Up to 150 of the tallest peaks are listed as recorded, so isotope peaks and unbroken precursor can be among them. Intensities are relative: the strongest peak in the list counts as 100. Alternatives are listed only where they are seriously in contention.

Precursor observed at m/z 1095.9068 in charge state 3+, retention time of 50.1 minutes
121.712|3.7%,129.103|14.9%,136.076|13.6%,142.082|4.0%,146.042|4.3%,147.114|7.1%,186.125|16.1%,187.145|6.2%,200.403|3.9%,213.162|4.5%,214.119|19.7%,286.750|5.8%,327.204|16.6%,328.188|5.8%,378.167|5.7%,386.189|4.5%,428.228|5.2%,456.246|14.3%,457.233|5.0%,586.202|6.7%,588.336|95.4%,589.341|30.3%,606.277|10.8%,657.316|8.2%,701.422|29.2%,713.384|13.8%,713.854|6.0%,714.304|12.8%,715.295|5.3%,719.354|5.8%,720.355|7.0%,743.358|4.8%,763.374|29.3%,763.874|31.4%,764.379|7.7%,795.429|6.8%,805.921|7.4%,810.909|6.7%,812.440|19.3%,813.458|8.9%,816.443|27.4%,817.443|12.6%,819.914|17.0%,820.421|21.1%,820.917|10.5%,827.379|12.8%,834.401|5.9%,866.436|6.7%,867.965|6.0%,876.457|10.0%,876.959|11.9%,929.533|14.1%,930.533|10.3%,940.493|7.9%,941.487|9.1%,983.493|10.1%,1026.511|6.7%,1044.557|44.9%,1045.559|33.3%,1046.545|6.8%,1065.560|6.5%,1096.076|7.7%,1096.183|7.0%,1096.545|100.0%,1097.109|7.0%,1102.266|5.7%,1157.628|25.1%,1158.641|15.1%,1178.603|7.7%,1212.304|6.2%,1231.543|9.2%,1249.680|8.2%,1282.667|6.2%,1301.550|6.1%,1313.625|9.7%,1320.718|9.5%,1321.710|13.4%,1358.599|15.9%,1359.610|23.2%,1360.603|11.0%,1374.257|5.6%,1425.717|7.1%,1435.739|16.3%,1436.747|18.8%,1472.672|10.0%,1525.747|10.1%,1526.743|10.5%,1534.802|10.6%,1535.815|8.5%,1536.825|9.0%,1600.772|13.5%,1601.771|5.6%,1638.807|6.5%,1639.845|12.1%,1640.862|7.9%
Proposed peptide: NVLESGLVKPEDEDLIVDYIDIDLPGSLSK
How sure: firm
Modified residues: none
Formula: C146H237N33O52
Calculated monoisotopic mass: 3284.6915 Da
Error: +2.1 ppm
Intensity explained: 62%
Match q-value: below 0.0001
From protein: DUF2723 domain-containing protein (Celly_1849, F0RCH5)
Position in protein: 820-849
Species: Cellulophaga lytica
Neutral mass: 3284.699 Da
Residues whose order the peaks leave open: N1-V2, S5-L7, K9-D14, P25-S29
Peaks accounted for: y1-H2O (129.10), immonium Y (136.08), y1 (147.11), a2 (186.13), internal-VL (213.16), b2 (214.12), b3 (327.20), internal-IVD (328.19), internal-VDY (378.17), b4 (456.25), internal-IDID (457.23), internal-PEDED (586.20), y6 (588.34), y6 13C (589.34), y7 (701.42), b7 (713.38), b14++ (763.37), b14++ 13C (763.87), b14++ 13C2 (764.38), b8-NH3 (795.43), b15-H2O++ (810.91), b8 (812.44), y8 (816.44), y8 13C (817.44), b15++ (819.91), b15++ 13C (820.42), b15++ 13C2 (820.92), b16++ (876.46), b16++ 13C (876.96), y9 (929.53), y9 13C (930.53), b18++ (983.49), y10 (1044.56), y10 13C (1045.56), y11 (1157.63), y11 13C (1158.64), y12 (1320.72), y12 13C (1321.71), y13 (1435.74), y13 13C (1436.75), b14 (1525.75), b14 13C (1526.74), y14 (1534.80), y14 13C (1535.82), y28++ (1536.83), b15 (1638.81)

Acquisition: Species in the dataset: Cellulophaga lytica and Pseudosulfitobacter pseudonitzschiae. Recorded for this sample: material: cells from agar colonies; medium: RMAR agar (1.2% agar). Protease for the digest: trypsin. The fragmentation method was HCD, and the measurements were made on Orbitrap Exploris 480.